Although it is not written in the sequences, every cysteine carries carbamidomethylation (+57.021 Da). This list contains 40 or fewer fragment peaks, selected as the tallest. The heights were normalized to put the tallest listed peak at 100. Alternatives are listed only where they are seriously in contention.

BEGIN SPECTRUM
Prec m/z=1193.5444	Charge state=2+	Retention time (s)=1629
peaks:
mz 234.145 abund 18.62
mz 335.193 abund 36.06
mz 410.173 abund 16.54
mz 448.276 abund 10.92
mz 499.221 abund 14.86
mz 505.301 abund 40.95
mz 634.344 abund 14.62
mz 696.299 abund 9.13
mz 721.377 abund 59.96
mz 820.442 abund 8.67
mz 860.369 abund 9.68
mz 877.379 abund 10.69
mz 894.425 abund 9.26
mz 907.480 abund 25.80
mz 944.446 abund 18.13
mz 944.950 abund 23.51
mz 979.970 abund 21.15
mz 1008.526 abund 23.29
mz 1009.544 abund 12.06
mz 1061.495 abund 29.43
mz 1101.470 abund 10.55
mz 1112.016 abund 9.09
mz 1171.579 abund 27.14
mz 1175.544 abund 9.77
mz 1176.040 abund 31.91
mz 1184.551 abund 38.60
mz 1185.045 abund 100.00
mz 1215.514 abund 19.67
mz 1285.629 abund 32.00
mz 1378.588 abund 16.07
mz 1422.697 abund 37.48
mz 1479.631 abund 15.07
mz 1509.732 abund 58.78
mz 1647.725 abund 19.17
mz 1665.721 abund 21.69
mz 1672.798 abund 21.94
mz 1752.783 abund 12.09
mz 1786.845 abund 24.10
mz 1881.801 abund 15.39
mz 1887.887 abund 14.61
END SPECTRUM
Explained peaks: 234.145 [y2] | 335.193 [y3] | 448.276 [y4] | 505.301 [y5] | 634.344 [y6] | 721.377 [y7] | 820.442 [y8] | 907.480 [y9] | 1008.526 [y10] | 1171.579 [y11] | 1285.629 [y12] | 1422.697 [y13] | 1509.732 [y14] | 1672.798 [y15] | 1786.845 [y16] | 1887.887 [y17] | 944.446 [y17++] | 979.970 [y18++] | 1061.495 [y19++] | 1112.016 [y20++] | 499.221 [b4] | 877.379 [b7] | 1101.470 [b9] | 1215.514 [b10] | 1378.588 [b11] | 1479.631 [b12] | 1665.721 [b14] | 1752.783 [b15] | 1881.801 [b16] | 410.173 [b3-H2O] | 696.299 [b6-H2O] | 1647.725 [b14-H2O] | 1184.551 [prec-H2O++] | 1185.045 [prec-NH3++] | 944.950 [y17++ isotope]
Possible identities: {"YTYATNYSHNYTSVSEGLTSK": "99%"}
Chemical formula: C105H152N26O38
Error: -0.8 ppm
Matched intensity: 92%
Backbone bonds with an ion: 19 of 20
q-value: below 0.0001
Protein: Leucine-specific-binding protein (livK, A0A0D8FQH3)
Position in protein: 295-315
Organism: Ferrimicrobium acidiphilum
Precursor neutral mass: 2385.074 Da
Specificity: one end was not made by the enzyme
Stretches of unproven order: S20-K21

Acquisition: The sample was prepared from Ferrimicrobium acidiphilum DSM 19497. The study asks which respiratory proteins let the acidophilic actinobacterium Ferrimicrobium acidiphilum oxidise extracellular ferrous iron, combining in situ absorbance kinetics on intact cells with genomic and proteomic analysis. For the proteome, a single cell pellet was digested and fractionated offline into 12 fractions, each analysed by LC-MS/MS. Cleaved with trypsin. How were the spectra acquired? On Orbitrap Fusion, using HCD.